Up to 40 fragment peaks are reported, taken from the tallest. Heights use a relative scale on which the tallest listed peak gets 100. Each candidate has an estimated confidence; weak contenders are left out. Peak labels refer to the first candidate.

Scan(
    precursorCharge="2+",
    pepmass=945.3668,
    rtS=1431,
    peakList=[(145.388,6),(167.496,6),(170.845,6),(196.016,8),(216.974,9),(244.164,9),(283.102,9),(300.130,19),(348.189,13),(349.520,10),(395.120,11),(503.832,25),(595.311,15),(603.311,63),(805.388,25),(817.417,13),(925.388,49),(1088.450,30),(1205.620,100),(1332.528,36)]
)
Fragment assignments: b3-NH3 283.102, b3 300.130, y3 348.189, y8 925.388, y9 1088.450, y11 1332.528
Interpretation: GNQEEEDYGEEDFNSK 90%
Molecular formula: C77H108N20O36
Calculated mass: 1888.7235 Da
Precursor mass error: -2.4 ppm
Explained intensity: 34%
Bond coverage: 5 of 15
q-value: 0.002
Observed mass: 1888.719 Da
Residues whose order the peaks leave open: G1-Q3, E6-D7, G9-F13, N14-K16

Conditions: This one is from Arabidopsis thaliana. The sample: strain: PSB-D cell culture; material: cell suspension culture cells. Peptides were generated by digestion with trypsin. The instrument used was Q Exactive.